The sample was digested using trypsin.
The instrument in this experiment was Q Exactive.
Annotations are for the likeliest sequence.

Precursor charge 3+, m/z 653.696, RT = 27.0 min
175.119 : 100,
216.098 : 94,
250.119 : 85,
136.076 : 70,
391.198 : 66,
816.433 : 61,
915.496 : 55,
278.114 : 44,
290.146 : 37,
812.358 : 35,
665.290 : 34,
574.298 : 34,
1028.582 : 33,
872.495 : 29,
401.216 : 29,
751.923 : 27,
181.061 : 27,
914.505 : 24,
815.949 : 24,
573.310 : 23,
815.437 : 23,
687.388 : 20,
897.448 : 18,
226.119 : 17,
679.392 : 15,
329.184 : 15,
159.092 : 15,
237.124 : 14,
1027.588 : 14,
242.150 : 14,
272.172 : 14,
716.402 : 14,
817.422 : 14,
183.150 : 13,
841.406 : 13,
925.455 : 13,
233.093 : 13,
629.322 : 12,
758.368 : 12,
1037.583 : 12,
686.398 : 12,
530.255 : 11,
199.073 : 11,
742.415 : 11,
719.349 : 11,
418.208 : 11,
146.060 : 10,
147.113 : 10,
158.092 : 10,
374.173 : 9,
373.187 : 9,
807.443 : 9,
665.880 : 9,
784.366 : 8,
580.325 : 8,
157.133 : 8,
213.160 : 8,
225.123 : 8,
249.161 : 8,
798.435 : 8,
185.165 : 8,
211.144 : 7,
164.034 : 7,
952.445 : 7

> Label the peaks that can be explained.
175.12 y1 +R, 290.15 y2 +D, 742.42 y6, 665.88 y11++, 716.40 y12++ +T, 751.92 y13++ +A, 815.95 y14++ +Q, 872.50 y15++ +L, 216.10 b2 +SQ, 329.18 b3 +L, 629.32 b6 +QAT, 158.09 y1-NH3, 1037.58 y9-NH3, 807.44 y14-NH3++, 199.07 b2-NH3, 136.08 imm Y

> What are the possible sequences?
SQLQATYLGVRPLIEDR
Confidence: 0.99
Likely co-fragmented peptide: RSYEEFLQM(+15.99)EVEPER, charge 3, m/z 653.31; its peaks: 401.22 y3, 530.26 y4, 665.29 b5, 758.37 y6, 812.36 b6